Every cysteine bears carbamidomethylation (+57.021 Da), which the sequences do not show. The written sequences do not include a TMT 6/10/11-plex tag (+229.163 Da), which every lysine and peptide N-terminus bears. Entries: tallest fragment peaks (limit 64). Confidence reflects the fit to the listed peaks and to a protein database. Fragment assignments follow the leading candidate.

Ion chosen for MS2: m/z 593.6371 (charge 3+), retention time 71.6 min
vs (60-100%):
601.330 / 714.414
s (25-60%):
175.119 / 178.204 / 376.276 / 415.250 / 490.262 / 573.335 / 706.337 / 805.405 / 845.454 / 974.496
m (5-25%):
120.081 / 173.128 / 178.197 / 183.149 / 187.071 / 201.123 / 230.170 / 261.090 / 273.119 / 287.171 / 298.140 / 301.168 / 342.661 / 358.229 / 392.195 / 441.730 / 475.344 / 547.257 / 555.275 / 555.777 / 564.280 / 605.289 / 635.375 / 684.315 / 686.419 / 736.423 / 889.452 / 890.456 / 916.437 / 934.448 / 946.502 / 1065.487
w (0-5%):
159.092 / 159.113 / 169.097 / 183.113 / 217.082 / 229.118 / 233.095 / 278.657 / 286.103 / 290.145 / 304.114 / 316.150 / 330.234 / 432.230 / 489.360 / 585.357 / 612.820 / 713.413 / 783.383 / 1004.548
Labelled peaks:
175.119  y1 +R
290.145  y2 +D
490.262  y4 +SL
605.289  y5 +D
706.337  y6 +T
805.405  y7 +V
934.448  y8 +E
1065.487  y9 +M
358.229  b1 +Q
415.250  b2 +G
601.330  b3 +W
714.414  b4 +L
845.454  b5 +M
974.496  b6 +E
273.119  y2-NH3
916.437  y8-H2O
330.234  a1
573.335  a3
686.419  a4
946.502  a6
173.128  internal-VT-CO
183.113  internal-VT-H2O
201.123  internal-VT
217.082  internal-TD
229.118  internal-EV
233.095  internal-ME-CO
261.090  internal-ME
286.103  internal-TDS-H2O
298.140  internal-VTD-H2O
304.114  internal-TDS
316.150  internal-VTD
159.092  imm. W
230.170  tag ion
Putative IDs:
- QGWLMEVTDSLDR (very high)
Precursor error: +1.3 ppm
Matched intensity: 67%
Protein: Urocanate hydratase (Uroc1, Q8VC12)
Location: 283-295
Protein's organism: Mus musculus

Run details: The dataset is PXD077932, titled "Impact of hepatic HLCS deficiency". The sample derives from Mus musculus. Recorded for this sample: run type: fraction series; material: liver; genotype: Hlcs floxed; time: 24 h fasted; tmt mix: eGFP-injected control and iCre-injected Hlcs liver knockout; fraction: 3. enzyme=trypsin. Instrument used: Orbitrap Fusion Lumos. Fragmentation used: HCD.